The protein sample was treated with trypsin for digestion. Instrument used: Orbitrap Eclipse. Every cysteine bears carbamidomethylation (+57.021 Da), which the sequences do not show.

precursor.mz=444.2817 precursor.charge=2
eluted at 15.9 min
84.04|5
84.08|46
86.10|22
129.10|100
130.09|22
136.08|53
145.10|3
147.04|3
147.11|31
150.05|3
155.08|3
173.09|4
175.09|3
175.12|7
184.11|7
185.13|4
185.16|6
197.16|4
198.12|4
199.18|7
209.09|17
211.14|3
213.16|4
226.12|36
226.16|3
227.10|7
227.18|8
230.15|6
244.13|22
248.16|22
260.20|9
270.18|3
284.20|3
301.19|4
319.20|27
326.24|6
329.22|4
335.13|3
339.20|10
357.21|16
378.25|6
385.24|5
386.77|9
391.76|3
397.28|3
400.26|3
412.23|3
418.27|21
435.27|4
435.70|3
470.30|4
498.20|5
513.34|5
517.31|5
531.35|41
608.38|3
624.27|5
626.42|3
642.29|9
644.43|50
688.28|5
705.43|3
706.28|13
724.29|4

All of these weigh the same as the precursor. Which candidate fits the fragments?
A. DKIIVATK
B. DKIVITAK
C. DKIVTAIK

Answer: A (DKIIVATK).

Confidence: 99%
Marked peaks: y1 at 147.11; y2 at 248.16; y3 at 319.20; y4 at 418.27; y5 at 531.35; y6 at 644.43; y7²⁺ at 386.77; b2 at 244.13; b3 at 357.21; b4 at 470.30; y1-H2O at 129.10; y1-NH3 at 130.09; y2-H2O at 230.15; y3-H2O at 301.19; y4-H2O at 400.26; y5-H2O at 513.34; y6-H2O at 626.42; y7-NH3²⁺ at 378.25; b2-H2O at 226.12; b2-NH3 at 227.10; b3-H2O at 339.20; a3 at 329.22; int(AT-CO) at 145.10; int(AT-H2O) at 155.08; int(AT) at 173.09; int(IV-CO) at 185.16; int(II-CO) at 199.18; int(IV) at 213.16; int(II) at 227.18; int(IVA) at 284.20; int(IIV) at 326.24; int(IVAT) at 385.24; int(IIVA) at 397.28; imm(K-NH3) at 84.08; imm(L/I) at 86.10